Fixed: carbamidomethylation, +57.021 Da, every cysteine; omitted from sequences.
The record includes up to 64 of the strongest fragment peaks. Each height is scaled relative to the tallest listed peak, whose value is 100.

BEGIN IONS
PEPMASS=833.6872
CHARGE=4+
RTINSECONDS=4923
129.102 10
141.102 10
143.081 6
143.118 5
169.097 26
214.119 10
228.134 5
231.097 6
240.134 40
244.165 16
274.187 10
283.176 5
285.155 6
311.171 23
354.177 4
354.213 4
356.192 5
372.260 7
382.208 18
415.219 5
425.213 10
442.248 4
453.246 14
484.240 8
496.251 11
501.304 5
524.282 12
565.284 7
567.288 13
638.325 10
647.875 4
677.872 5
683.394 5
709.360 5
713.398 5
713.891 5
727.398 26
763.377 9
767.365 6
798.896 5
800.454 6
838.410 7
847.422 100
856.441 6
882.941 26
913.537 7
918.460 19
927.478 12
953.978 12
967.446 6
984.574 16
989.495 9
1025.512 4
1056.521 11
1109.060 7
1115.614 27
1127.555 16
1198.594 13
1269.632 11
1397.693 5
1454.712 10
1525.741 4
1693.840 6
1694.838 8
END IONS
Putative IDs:
1) TKLNITEIAMPAAAAAAPAAGGAAAAEAEPEEKPK, 99%
Share of listed intensity explained: 85%; Cleavages seen: 23 of 34
Ions assigned: 129.102 is y1-H2O, 141.102 is int(PA-CO), 143.081 is int(AA), 169.097 is int(PA), 214.119 is int(AAA), 228.134 is int(LN), 231.097 is int(TE), 240.134 is int(PAA), 244.165 is y2, 285.155 is int(AAAA), 311.171 is int(PAAA), 354.177 is int(PAAGG), 372.260 is y3, 382.208 is int(PAAAA), 415.219 is int(TEIA), 425.213 is int(PAAGGA), 453.246 is int(PAAAAA), 484.240 is int(PEEK), 501.304 is y4, 565.284 is y18+++, 677.872 is b13++, 713.398 is b14++, 727.398 is y6, 763.377 is y16++, 798.896 is y17++, 800.454 is b7, 838.410 is y18-H2O++, 847.422 is y18++, 856.441 is y7, 882.941 is y19++, 913.537 is b8, 918.460 is y20++, 927.478 is y8, 953.978 is y21++, 984.574 is b9, 989.495 is y22++, 1056.521 is y9, 1109.060 is y25++, 1115.614 is b10, 1127.555 is y10, 1198.594 is y11, 1269.632 is y12, 1397.693 is y14, 1454.712 is y15, 1525.741 is y16, 1693.840 is y18, 1694.838 is y18 iso1

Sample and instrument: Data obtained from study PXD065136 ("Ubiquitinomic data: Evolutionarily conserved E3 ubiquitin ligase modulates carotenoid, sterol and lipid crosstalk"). Species sampled: Phaffia rhodozyma. Sample details: strain: CBS 6938; material: cells; time: 12 h culture; extract: K-ε-GG ubiquitin remnant peptide enrichment. Digested with trypsin. Spectra were acquired by HCD fragmentation; the instrument was Q Exactive HF-X.